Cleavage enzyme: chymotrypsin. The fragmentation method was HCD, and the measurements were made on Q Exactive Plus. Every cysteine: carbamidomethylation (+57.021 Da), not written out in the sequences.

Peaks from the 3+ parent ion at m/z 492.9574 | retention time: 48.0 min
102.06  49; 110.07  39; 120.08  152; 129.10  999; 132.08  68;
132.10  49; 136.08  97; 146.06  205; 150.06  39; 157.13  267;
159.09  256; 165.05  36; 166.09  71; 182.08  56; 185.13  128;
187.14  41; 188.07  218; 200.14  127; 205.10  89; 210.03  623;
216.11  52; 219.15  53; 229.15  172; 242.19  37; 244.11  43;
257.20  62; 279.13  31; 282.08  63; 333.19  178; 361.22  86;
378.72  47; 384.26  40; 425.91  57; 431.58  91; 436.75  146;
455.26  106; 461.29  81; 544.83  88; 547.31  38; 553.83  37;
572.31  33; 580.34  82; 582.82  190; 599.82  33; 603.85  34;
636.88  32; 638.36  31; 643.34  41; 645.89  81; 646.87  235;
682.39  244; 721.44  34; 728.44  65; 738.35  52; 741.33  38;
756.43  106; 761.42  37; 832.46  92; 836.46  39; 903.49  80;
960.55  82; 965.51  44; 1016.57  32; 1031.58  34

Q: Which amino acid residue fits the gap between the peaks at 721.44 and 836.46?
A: Observed difference: 115.02. Matching residue: aspartate (D). Residue mass: 115.03.

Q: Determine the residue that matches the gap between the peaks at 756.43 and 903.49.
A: Spacing 147.06 -> phenylalanine (F), residue mass 147.07.

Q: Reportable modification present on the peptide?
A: Negative.

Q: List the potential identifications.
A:
1) LAKAKEDFLKKW (0.99)

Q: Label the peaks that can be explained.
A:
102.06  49 [E immonium]; 110.07  39 [n/a]; 120.08  152 [F immonium]; 129.10  999 [n/a]; 132.08  68 [n/a];
132.10  49 [n/a]; 136.08  97 [n/a]; 146.06  205 [n/a]; 150.06  39 [n/a]; 157.13  267 [a2];
159.09  256 [W immonium]; 165.05  36 [n/a]; 166.09  71 [n/a]; 182.08  56 [n/a]; 185.13  128 [b2];
187.14  41 [n/a]; 188.07  218 [n/a]; 200.14  127 [n/a]; 205.10  89 [y1]; 210.03  623 [n/a];
216.11  52 [n/a]; 219.15  53 [n/a]; 229.15  172 [n/a]; 242.19  37 [n/a]; 244.11  43 [n/a];
257.20  62 [n/a]; 279.13  31 [n/a]; 282.08  63 [n/a]; 333.19  178 [y2]; 361.22  86 [y5^2];
378.72  47 [b7^2]; 384.26  40 [b4]; 425.91  57 [n/a]; 431.58  91 [y10^3]; 436.75  146 [n/a];
455.26  106 [y11^3]; 461.29  81 [y3]; 544.83  88 [n/a]; 547.31  38 [y8^2]; 553.83  37 [n/a];
572.31  33 [n/a]; 580.34  82 [n/a]; 582.82  190 [y9^2]; 599.82  33 [n/a]; 603.85  34 [n/a];
636.88  32 [b11^2]; 638.36  31 [y10-NH3^2]; 643.34  41 [n/a]; 645.89  81 [n/a]; 646.87  235 [y10^2];
682.39  244 [y11^2]; 721.44  34 [y5]; 728.44  65 [n/a]; 738.35  52 [n/a]; 741.33  38 [n/a];
756.43  106 [b7]; 761.42  37 [n/a]; 832.46  92 [n/a]; 836.46  39 [y6]; 903.49  80 [b8];
960.55  82 [n/a]; 965.51  44 [y7]; 1016.57  32 [b9]; 1031.58  34 [n/a]